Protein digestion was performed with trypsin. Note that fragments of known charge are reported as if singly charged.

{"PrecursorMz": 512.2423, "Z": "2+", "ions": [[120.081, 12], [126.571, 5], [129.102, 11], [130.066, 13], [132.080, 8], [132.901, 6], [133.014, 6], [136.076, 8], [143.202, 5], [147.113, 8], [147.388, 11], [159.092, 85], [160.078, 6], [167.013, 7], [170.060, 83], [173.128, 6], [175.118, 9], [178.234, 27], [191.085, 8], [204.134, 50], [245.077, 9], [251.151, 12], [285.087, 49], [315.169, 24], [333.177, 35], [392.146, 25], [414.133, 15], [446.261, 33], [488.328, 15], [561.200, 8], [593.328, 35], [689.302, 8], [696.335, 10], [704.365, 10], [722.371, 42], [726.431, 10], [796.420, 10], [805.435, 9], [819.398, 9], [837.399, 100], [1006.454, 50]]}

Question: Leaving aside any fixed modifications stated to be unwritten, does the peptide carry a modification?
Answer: None to report.

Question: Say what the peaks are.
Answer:
| m/z | ion |
|---|---|
| 147.113 | y1 +K |
| 204.134 | y2 +G |
| 333.177 | y3 +E |
| 446.261 | y4 +L |
| 593.328 | y5 +F |
| 722.371 | y6 +E |
| 837.399 | y7 +D |
| 129.102 | y1-H2O |
| 315.169 | y3-H2O |
| 704.365 | y6-H2O |
| 245.077 | DE internal |
| 392.146 | DEF internal |
| 120.081 | F immonium |
| 159.092 | W immonium |

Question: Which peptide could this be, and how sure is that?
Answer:
#1 WDEFLEGK	0.99